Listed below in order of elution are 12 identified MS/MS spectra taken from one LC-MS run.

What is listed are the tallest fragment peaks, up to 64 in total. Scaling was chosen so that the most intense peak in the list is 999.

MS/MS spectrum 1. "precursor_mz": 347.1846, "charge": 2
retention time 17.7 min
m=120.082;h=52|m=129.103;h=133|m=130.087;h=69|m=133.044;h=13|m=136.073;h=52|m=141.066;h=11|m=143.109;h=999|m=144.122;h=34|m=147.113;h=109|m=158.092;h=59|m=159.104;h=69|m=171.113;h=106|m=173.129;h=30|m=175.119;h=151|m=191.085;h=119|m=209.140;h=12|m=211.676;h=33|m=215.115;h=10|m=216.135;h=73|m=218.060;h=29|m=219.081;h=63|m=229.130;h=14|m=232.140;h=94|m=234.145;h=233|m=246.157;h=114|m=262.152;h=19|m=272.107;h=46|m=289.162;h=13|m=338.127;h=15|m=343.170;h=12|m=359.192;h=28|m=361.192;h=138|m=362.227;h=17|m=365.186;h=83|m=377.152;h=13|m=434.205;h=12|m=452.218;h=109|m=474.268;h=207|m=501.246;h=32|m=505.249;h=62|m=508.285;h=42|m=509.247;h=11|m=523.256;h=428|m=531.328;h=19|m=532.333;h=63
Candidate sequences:
1. GIASMSK	secure
Peak annotations: y1-H2O 129.10, y1-NH3 130.09, y1 147.11, b2 171.11, y2-H2O 216.14, y2 234.15, y3 365.19, internal ASMS 377.15, y4-H2O 434.21, y4 452.22, y5-H2O 505.25, y5 523.26

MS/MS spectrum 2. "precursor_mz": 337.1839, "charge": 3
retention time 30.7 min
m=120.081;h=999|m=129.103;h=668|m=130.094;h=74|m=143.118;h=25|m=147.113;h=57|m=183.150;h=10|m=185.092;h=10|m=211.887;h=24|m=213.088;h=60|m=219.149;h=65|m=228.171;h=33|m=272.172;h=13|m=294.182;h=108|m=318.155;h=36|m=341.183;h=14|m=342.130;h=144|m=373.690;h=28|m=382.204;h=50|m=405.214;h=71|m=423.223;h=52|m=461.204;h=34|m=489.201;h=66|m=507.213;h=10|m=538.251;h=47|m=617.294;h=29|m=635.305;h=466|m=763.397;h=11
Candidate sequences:
1. FVKPDEFK	secure
Peak annotations: imm. F 120.08, y1-H2O 129.10, y1 147.11, internal PD-CO 185.09, internal PD 213.09, a2 219.15, internal VK 228.17, y2 294.18, y5^2+ 318.16, internal KPD 341.18, internal PDE 342.13, y6-NH3^2+ 373.69, y6^2+ 382.20, y3-H2O 405.21, y3 423.22, internal PDEF 489.20, y4 538.25, y5-H2O 617.29, y5 635.31, y6 763.40

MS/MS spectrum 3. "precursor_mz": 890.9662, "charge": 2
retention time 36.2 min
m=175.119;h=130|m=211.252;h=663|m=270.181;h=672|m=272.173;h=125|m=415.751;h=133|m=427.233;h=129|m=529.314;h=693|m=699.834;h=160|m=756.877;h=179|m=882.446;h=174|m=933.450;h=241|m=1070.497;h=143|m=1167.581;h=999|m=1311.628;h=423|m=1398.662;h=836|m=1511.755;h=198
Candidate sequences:
1. GVILSGSPHSTTDIGSPR	probable
Peak annotations: y1 175.12, b3 270.18, y2 272.17, y5 529.31, y14^2+ 699.83, parent-NH3^2+ 882.45, y9 933.45, y11 1167.58, y13 1311.63, y14 1398.66, y15 1511.76

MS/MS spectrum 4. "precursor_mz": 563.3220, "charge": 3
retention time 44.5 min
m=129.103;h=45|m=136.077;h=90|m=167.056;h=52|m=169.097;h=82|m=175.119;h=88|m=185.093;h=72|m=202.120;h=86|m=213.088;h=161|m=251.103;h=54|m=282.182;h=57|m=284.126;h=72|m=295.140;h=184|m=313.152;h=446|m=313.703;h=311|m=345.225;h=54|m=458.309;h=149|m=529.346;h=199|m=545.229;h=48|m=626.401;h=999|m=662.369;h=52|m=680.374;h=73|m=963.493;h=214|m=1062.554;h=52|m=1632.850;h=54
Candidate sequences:
1. KVDHSIPDAVPALVAR	probable
Peak annotations: internal PA 169.10, y1 175.12, internal PD-CO 185.09, internal PD 213.09, internal PAL 282.18, internal PDA 284.13, y6^2+ 313.70, y3 345.23, y4 458.31, y5 529.35, y6 626.40, b6-H2O 662.37, b6 680.37, b9 963.49, b10 1062.55

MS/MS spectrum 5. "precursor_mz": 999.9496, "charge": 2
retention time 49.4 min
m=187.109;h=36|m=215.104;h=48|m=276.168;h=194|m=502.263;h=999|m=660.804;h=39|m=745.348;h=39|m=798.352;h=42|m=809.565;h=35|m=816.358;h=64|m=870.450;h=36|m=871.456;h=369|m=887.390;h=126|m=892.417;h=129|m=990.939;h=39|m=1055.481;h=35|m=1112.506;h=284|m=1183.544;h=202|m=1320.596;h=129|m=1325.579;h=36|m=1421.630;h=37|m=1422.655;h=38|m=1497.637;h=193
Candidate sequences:
1. DVFSETHAGYFAGDPETR	secure
Peak annotations: a2 187.11, b2 215.10, y2 276.17, y4 502.26, y12^2+ 660.80, y7 745.35, b7-H2O 798.35, b7 816.36, b8 887.39, y8 892.42, parent-H2O^2+ 990.94, y9 1055.48, y10 1112.51, y11 1183.54, y12 1320.60, b12 1325.58, y13 1421.63, b14 1497.64

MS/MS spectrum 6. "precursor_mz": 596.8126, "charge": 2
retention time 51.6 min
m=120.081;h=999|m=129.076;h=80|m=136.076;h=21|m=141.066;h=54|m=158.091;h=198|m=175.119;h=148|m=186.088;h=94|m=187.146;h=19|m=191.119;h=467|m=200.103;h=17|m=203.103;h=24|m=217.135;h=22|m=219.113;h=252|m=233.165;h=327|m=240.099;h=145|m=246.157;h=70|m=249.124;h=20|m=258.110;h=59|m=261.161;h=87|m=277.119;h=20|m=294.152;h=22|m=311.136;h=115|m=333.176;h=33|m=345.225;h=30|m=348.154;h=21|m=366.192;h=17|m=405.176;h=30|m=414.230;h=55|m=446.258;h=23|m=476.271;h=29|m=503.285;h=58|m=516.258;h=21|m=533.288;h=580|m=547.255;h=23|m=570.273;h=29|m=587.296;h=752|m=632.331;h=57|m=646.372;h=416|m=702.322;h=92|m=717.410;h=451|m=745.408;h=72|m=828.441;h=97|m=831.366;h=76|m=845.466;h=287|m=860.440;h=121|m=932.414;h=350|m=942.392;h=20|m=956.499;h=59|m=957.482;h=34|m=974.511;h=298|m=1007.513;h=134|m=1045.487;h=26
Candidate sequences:
1. AFEQALGMVAR	secure
Peak annotations: imm. F 120.08, y1-NH3 158.09, y1 175.12, a2 191.12, internal QA 200.10, b2 219.11, internal EQ-H2O 240.10, y2 246.16, internal FE-CO 249.12, internal EQ 258.11, internal FE 277.12, y3 345.23, b3 348.15, internal FEQ 405.18, y4 476.27, y5-NH3 516.26, y5 533.29, b5 547.26, y6 646.37, y7 717.41, y8-NH3 828.44, b8-NH3 831.37, y8 845.47, y9-H2O 956.50, y9-NH3 957.48, y9 974.51

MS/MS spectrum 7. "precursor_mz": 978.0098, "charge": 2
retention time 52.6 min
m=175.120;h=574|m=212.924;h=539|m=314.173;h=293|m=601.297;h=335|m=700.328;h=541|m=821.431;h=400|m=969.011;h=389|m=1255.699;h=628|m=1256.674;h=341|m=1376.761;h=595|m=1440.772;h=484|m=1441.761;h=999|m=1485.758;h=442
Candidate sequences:
1. LAERDDLEVISIPEAER	probable
Peak annotations: y1 175.12, b3 314.17, y5 601.30, b6 700.33, y14^2+ 821.43, parent-H2O^2+ 969.01, y11 1255.70, y13 1485.76

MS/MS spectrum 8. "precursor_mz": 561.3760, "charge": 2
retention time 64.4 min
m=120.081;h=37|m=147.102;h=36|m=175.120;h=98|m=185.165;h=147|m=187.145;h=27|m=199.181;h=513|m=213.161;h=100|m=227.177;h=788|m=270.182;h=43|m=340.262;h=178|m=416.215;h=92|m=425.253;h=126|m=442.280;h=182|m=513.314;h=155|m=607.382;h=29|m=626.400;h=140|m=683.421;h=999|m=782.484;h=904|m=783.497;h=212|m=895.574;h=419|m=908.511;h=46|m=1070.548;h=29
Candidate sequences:
1. LLIVGLAPGLR	secure
Peak annotations: y1 175.12, internal IV-CO 185.17, a2 199.18, internal IV 213.16, b2 227.18, internal IVG 270.18, b3 340.26, y4-NH3 425.25, y4 442.28, y5 513.31, y6 626.40, y7 683.42, y8 782.48, y9 895.57

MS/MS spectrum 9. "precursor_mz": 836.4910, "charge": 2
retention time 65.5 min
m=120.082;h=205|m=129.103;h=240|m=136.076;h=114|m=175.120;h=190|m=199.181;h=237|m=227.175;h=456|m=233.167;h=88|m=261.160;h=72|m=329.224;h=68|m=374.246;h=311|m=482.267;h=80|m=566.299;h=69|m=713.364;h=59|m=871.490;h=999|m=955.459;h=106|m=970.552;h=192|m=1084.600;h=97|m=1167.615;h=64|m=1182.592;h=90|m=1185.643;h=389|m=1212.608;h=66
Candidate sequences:
1. LLFLTNVPGVLDKDK	probable
Peak annotations: imm. F 120.08, y1-H2O 129.10, a2 199.18, b2 227.18, internal LF-CO 233.17, internal LF 261.16, b3 374.25, y8 871.49, y9 970.55, y10 1084.60, y11-H2O 1167.62, y11 1185.64

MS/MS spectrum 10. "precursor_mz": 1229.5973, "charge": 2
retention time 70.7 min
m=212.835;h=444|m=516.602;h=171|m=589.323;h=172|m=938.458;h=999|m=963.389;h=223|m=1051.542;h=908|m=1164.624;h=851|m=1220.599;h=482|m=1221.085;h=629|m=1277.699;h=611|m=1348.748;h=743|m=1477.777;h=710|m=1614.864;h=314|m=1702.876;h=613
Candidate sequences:
1. ETDFYTSHEALLLGYEEALTR	probable
Peak annotations: y5 589.32, y8 938.46, b8-H2O 963.39, y9 1051.54, y10 1164.62, parent-H2O^2+ 1220.60, parent-NH3^2+ 1221.09, y11 1277.70, y12 1348.75, y13 1477.78, y14 1614.86

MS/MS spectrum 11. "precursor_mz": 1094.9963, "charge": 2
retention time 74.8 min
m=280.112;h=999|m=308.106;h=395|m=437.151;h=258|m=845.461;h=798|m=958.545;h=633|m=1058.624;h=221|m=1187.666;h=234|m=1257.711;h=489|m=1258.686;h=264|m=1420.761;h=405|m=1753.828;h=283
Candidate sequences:
1. C(cam)FEDGC(cam)YAEVILEDDLLK	probable
Peak annotations: a2 280.11, b2 308.11, b3 437.15, y7 845.46, y8 958.55, y11 1257.71, y12 1420.76

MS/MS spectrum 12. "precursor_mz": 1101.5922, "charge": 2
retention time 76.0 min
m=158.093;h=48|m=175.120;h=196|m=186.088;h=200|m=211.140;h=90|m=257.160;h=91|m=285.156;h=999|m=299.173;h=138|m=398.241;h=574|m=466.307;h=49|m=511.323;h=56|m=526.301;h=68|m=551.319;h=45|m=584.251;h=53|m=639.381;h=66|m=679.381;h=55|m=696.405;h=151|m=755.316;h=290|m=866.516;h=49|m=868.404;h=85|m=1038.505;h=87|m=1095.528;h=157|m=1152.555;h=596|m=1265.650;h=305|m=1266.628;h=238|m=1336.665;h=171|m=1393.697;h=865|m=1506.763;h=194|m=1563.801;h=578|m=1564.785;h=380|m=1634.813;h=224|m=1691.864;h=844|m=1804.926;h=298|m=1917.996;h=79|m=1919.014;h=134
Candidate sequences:
1. NAVLIGAGIGALGGGLIGNYMDR	secure
Peak annotations: a2 158.09, y1 175.12, b2 186.09, a3 257.16, b3 285.16, internal IGAG 299.17, b4 398.24, b5 511.32, b6-NH3 551.32, y4 584.25, b7 639.38, b8-NH3 679.38, b8 696.41, y6 755.32, b10 866.52, y7 868.40, y9 1038.51, y10 1095.53, y11 1152.56, y12 1265.65, y13 1336.67, y14 1393.70, y15 1506.76, y16 1563.80, y17 1634.81, y18 1691.86, y19 1804.93, y20 1918.00, y20 isotope 1919.01

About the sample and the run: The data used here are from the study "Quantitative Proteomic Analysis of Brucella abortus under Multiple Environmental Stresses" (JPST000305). Organism of origin: Brucella abortus. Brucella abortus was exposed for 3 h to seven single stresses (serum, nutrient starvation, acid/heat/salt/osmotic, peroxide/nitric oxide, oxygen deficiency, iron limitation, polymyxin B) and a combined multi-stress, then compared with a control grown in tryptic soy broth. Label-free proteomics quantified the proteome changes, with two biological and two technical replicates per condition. Conditions of this sample: strain: 104-M; material: cells. Proteins were digested with trypsin. The instrument in this experiment was Q Exactive.